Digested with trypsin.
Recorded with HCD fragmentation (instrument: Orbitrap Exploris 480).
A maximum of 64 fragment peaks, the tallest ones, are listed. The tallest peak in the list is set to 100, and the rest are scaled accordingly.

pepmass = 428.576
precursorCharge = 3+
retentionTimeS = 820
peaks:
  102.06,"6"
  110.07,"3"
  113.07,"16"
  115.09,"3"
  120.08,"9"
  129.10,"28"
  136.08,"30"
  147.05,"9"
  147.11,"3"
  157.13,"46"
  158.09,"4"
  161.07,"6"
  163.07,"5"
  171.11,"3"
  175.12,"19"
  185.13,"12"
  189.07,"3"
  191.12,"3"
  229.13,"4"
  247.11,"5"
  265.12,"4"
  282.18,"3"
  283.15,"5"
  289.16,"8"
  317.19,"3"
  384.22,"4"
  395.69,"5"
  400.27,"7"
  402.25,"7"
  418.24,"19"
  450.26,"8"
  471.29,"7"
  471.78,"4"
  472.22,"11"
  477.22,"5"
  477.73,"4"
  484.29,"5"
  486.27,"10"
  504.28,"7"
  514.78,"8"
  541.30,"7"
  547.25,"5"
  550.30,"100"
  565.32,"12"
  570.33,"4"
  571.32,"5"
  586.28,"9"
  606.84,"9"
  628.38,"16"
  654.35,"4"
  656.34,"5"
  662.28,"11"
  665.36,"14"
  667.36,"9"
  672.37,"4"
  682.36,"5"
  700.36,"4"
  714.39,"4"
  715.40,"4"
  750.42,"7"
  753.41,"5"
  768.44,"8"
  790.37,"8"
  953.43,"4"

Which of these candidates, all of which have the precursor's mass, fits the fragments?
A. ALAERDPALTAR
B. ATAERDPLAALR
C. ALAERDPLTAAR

Candidate C. Compare the matched b and y ions: 8 for A, 2 for B and 10 for C.

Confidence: 99%
Interpreted peaks: 102.06 = immonium E, 157.13 = a2, 158.09 = y1-NH3, 175.12 = y1, 185.13 = b2, 229.13 = y2-NH3, 317.19 = y3, 418.24 = y4, 450.26 = y8 2+, 472.22 = int. AERD, 514.78 = y9 2+, 541.30 = y10-H2O 2+, 550.30 = y10 2+, 606.84 = y11 2+, 628.38 = y6, 656.34 = b6, 753.41 = b7